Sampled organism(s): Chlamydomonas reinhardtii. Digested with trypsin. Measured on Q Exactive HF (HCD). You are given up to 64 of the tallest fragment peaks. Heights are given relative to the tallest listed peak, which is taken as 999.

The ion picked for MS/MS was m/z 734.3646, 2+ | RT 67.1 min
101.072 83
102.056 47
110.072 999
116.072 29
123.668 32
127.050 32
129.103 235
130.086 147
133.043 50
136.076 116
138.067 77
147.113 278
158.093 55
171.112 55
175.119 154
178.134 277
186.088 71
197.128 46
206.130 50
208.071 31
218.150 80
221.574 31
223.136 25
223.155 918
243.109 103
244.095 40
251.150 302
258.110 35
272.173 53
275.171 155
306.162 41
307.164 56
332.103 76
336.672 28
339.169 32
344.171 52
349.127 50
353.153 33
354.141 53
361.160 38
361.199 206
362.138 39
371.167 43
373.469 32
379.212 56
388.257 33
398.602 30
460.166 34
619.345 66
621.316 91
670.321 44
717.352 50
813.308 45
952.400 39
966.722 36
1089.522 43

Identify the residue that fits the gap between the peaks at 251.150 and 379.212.
Gap of 128.062 observed, consistent with residue mass 128.059 for glutamine (Q).

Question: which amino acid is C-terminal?
K (lysine).

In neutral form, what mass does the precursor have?
Evaluating 2 × (m/z − 1.00728) gives 1466.715 Da.

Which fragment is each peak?
147.113,y1 +K
218.150,y2 +A
275.171,y3 +G
388.257,y4 +I
1089.522,y11
251.150,b2 +HI
379.212,b3 +Q
621.316,b6 +GGQ
952.400,b9 +C(cam)GN
129.103,y1-H2O
130.086,y1-NH3
361.199,b3-H2O
223.155,a2
158.093,int QG-CO
171.112,int IG
186.088,int QG
243.109,int NQ
332.103,int C(cam)GN
371.167,int QGGQ
101.072,imm. Q
110.072,imm. H
133.043,imm. C(cam)

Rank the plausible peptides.
HIQGGQC(cam)GNQIGAK
Reliability: 99%

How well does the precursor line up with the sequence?
The mass error is +6.7 ppm, as the calculated m/z is 734.3597.